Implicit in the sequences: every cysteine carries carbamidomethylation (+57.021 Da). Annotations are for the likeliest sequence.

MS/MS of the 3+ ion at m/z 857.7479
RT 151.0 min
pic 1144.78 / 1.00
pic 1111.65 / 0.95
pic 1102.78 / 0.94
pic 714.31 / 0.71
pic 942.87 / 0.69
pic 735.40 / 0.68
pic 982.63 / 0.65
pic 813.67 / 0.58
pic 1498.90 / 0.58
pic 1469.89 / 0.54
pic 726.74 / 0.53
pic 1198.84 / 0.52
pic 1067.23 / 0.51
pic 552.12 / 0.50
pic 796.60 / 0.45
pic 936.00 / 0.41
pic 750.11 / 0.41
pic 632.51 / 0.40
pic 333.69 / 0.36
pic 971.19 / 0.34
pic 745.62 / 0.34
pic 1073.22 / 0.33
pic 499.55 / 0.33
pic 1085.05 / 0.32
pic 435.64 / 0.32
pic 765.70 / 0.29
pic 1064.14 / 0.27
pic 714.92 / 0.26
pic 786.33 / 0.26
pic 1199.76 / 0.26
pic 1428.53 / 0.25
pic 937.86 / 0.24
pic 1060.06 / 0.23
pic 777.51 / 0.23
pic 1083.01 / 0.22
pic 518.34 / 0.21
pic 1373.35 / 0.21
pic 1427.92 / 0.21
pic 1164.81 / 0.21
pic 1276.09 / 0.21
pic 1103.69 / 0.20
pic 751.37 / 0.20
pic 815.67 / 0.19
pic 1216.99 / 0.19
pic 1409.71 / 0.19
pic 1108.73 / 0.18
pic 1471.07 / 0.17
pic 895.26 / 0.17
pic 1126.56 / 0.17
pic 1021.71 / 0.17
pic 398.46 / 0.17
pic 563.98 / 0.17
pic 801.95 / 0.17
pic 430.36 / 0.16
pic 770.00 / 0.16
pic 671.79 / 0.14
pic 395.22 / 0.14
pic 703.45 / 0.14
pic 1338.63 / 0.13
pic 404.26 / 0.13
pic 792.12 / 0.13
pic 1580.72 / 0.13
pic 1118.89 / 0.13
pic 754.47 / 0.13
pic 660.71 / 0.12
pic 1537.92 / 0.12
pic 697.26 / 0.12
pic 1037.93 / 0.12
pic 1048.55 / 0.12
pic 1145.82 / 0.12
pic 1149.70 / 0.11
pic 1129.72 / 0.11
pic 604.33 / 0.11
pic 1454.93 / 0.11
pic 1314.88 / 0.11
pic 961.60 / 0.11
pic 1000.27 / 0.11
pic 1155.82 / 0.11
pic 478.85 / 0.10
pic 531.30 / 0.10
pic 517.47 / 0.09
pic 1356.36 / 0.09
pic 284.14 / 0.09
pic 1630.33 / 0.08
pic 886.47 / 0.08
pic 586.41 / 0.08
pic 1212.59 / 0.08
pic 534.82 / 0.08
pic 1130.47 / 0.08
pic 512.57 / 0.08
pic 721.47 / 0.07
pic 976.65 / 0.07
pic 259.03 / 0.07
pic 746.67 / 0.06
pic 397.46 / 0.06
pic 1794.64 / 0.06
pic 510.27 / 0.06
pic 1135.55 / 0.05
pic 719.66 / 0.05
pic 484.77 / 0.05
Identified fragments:
517.47 → y5
632.51 → y6 +D
745.62 → y7 +L
1102.78 → y10 +PEM
552.12 → y10^2+
1427.92 → y13 +PDL
714.31 → y13^2+
1498.90 → y14 +A
750.11 → y14^2+
815.67 → y15^2+ +M
1144.78 → b10
1469.89 → b13 +PDL
735.40 → b13^2+
726.74 → b13-H2O^2+
961.60 → b17-H2O^2+
746.67 → y7 isotope
1103.69 → y10 isotope
1145.82 → b10 isotope
1471.07 → b13 isotope
Best match: DYYKN(deam)GTVMAPDLPEMLDLAGTR, probability 75%

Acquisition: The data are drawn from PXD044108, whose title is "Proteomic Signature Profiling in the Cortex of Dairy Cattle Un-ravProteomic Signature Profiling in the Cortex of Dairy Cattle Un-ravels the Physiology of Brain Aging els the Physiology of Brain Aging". The sample material stems from Bos taurus. The sample: material: brain cortex; health: healthy; treatment: adult (7-12 years). Protease used: trypsin. Instrument: LTQ Orbitrap (fragmentation by CID). Expect fragment mass errors of up to 0.5 m/z.